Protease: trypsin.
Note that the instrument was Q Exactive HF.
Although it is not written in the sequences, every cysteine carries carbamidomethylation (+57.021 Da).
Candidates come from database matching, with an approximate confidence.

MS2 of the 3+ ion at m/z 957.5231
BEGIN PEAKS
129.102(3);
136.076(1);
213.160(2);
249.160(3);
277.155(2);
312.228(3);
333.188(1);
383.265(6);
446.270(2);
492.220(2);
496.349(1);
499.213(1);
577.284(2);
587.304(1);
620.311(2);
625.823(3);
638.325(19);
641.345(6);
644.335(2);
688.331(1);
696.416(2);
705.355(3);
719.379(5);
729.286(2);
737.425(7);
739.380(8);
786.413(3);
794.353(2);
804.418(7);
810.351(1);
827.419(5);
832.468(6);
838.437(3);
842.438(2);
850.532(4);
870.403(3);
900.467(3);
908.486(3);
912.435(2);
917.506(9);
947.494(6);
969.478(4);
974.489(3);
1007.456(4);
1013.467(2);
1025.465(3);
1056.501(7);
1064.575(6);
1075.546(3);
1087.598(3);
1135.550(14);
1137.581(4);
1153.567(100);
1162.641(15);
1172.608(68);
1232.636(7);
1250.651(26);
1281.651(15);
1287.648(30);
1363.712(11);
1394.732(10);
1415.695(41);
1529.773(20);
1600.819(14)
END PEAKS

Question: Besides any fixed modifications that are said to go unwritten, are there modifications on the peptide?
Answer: No reportable modification.

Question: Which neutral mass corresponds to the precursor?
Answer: First m/z − 1.00728, then × 3: 2869.547 Da.

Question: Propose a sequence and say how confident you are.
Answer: YLADNKVIFEGILLKPSMVTPGAEHK
Conf.: 99%

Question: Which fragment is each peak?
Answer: 1153.567 [y11] | 1250.651 [b11] | 638.325 [y6] | 1281.651 [y12] | 1135.550 [y11-H2O] | 1363.712 [b12] | 1394.732 [y13] | 917.506 [b8] | 739.380 [y7] | 1232.636 [b11-H2O] | 1056.501 [y10] | 804.418 [b7] | 1064.575 [b9] | 641.345 [y12^2] | 969.478 [y9] | 786.413 [b7-H2O] | 900.467 [b8-NH3] | 249.160 [a2] | 705.355 [b6] | 625.823 [b11^2] | 129.102 [y1-H2O] | 838.437 [y8] | 213.160 [internal-VI] | 577.284 [y11^2] | 620.311 [y6-H2O] | 492.220 [internal-PGAEH] | 277.155 [b2] | 136.076 [imm(Y)] | 688.331 [b6-NH3]

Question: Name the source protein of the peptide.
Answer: Fructose-bisphosphate aldolase (A6XGS0, Polytomella parva), residues 41 to 66.

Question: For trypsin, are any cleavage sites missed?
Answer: The number of missed sites is 1: after K6.

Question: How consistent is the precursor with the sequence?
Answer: Theoretical m/z = 957.5210, thus error = +2.2 ppm.

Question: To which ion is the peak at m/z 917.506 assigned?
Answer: At m/z 917.506 the ion is b8, which denotes the first 8 residues (YLADNKVI), charge 1+.